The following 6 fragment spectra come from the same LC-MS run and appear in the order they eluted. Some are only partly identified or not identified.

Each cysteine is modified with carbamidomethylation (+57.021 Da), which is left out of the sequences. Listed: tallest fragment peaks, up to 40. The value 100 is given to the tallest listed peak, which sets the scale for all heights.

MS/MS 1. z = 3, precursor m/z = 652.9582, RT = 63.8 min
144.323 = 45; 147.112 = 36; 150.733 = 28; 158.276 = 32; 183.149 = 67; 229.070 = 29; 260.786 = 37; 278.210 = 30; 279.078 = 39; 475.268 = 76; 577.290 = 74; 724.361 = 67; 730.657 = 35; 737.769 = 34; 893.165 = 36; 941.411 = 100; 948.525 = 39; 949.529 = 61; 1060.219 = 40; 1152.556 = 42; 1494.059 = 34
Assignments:
147.11 → y(1)
577.29 → y(5)
724.36 → y(6)
941.41 → y(8)
Best match: SNSVDDTSPIGCFSQQSK, 0.60

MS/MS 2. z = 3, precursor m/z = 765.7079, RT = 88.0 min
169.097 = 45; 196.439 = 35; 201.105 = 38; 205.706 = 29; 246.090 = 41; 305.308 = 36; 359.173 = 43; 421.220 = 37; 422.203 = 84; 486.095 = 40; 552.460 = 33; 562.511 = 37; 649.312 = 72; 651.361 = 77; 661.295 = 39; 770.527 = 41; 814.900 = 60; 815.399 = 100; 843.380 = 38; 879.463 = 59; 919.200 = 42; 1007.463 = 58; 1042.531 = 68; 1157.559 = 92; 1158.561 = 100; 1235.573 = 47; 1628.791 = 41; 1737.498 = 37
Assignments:
651.36 → y(5)
879.46 → y(7)
1042.53 → y(8)
1157.56 → y(9)
1628.79 → y(14)
814.90 → y(14)^2
421.22 → b(4)-H2O
422.20 → b(4)-NH3
649.31 → b(6)-H2O
1007.46 → b(10)-H2O
1235.57 → b(12)-H2O
815.40 → y(14)^2 M+1
1158.56 → y(9) M+1
Best match: QPVNPMPSSSLDYLDNAYRK, 0.90
Formula: C100H155N27O33S | Residues whose order the peaks leave open: Q1-M6, P7-L11, L14-D15, N16-K20

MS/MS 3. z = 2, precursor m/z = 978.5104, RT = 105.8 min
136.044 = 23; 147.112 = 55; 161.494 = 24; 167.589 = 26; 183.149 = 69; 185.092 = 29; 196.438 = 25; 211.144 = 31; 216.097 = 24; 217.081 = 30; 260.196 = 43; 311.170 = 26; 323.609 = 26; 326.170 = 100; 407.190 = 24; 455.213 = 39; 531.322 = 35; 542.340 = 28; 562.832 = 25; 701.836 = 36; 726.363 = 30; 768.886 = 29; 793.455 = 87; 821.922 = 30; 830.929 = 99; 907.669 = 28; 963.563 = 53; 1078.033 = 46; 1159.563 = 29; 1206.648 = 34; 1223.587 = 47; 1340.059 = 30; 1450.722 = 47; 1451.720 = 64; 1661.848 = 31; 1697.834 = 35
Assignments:
147.11 → y(1)
260.20 → y(2)
531.32 → y(4)
793.46 → y(6)
963.56 → y(8)
1206.65 → y(10)
1450.72 → y(12)
830.93 → y(14)^2
821.92 → y(14)-H2O^2
326.17 → PLD internal
455.21 → PLDE internal
1451.72 → y(12) M+1
Best match: [Gln->pyro-Glu]-QAIPLDENEGIYVRDIK, 0.99
Formula: C87H138N22O29 | Residues whose order the peaks leave open: Q1-I3, P4-L5, D6-E7, N8-E9, G10-I11, Y12-V13, R14-D15

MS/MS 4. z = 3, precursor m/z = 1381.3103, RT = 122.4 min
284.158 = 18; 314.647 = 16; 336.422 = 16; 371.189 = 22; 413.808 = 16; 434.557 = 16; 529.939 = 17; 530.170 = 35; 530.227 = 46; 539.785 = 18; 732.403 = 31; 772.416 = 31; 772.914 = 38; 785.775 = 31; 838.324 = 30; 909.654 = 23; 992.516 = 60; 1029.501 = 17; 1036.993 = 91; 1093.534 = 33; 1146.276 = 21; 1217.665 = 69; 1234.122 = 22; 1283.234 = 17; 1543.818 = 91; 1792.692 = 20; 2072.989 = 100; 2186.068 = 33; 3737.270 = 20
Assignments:
732.40 → y(7)
992.52 → y(9)
1217.67 → y(11)
1543.82 → y(15)
772.42 → y(15)^2
2072.99 → y(20)
1036.99 → y(20)^2
2186.07 → y(21)
1093.53 → y(21)^2
1234.12 → y(24)^2
371.19 → b(4)
284.16 → SPV internal
530.17 → PDDSD internal
530.23 → PVSMD internal
772.91 → y(15)^2 M+1
Best match: SSPVSMDYSNFGTAACPAIIPDDSDPASAPKPYPQFVGGK, 0.60

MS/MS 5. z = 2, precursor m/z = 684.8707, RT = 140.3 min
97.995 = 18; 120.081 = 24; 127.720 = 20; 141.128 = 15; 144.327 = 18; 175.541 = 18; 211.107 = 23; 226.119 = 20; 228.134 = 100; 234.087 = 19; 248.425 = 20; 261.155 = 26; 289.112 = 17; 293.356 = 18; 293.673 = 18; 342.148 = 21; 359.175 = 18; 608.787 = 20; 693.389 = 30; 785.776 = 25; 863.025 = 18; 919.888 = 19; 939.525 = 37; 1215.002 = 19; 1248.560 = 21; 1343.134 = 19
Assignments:
261.16 → y(2)
693.39 → y(6)
939.53 → y(8)
228.13 → b(2)
359.18 → b(3)
211.11 → b(2)-NH3
342.15 → b(3)-NH3
120.08 → immonium F
Best match: LNMAFVATLFNK, 0.90
Formula: C64H101N15O16S | Residues whose order the peaks leave open: L1-N2, F5-V6, A7-F10, N11-K12

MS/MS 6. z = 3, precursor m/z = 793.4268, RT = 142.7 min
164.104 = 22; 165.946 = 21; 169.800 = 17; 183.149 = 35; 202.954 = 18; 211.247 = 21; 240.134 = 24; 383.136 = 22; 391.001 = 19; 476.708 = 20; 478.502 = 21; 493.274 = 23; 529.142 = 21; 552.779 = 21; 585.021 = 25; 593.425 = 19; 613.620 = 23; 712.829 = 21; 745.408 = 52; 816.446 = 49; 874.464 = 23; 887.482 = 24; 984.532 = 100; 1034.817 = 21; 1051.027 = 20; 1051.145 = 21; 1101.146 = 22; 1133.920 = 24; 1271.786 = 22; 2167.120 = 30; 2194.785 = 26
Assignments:
745.41 → y(7)
816.45 → y(8)
887.48 → y(9)
984.53 → y(10)
874.46 → b(7)
240.13 → PAA internal
Best match: ELYLQNLPLYFPAAPTEATVK, 0.90
Formula: C113H172N24O32 | Residues whose order the peaks leave open: E1-L7, P8-F11, P15-K21

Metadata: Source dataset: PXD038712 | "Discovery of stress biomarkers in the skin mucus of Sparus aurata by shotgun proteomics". Organism: Sparus aurata. Conditions of this sample: material: skin mucus; treatment: hypoxia. Proteolysis: trypsin. Mass spectrometer: Q Exactive.